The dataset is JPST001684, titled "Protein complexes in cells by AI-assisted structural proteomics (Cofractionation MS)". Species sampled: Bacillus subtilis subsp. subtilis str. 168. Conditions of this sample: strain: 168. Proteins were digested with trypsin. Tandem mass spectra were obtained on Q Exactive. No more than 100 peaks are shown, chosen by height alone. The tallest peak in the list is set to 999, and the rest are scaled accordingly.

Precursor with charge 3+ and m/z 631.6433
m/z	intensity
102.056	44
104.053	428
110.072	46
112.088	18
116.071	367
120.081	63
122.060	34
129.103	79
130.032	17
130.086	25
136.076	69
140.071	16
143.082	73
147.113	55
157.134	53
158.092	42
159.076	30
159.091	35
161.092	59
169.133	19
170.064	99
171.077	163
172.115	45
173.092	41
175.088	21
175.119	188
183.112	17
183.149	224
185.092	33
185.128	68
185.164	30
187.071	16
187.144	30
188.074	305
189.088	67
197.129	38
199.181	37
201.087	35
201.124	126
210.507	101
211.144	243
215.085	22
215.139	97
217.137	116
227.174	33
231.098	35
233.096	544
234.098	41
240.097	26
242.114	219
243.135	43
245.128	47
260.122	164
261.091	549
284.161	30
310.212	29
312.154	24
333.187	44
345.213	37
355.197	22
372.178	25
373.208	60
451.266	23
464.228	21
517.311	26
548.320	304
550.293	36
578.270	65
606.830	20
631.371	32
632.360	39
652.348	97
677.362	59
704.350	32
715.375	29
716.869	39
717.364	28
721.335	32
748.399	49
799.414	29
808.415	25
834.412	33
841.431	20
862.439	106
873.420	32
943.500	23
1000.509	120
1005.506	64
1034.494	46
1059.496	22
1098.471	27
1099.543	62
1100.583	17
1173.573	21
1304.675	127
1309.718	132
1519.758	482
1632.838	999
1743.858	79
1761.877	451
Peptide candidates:
- MELSEIRAELE[Methyl]NMASR, 90%
PTMs: methylation on E11; Formula: C77H133N23O28S2; Intensity explained: 50%; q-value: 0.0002; Source protein: Peptide chain release factor 2 (prfB, P28367)
Peak annotations: 102.056 immonium E; 104.053 immonium M; 112.088 immonium R-NH3; 158.092 y1-NH3; 159.076 int(AS); 173.092 int(AE-CO); 175.119 y1; 183.112 int(LS-H2O); 201.087 int(AE); 201.124 int(LS); 215.139 int(EL-CO); 233.096 a2; 234.098 a2 13C; 243.135 int(EL); 245.128 y2-NH3; 261.091 b2; 333.187 y3; 464.228 y4; 578.270 y5; 652.348 y11 2+; 716.869 y12 2+; 721.335 y6; 808.415 y14-NH3 2+; 834.412 y7; 841.431 b7-H2O; 1034.494 y9; 1173.573 y10-NH3; 1519.758 y13; 1632.838 y14; 1743.858 y15-H2O; 1761.877 y15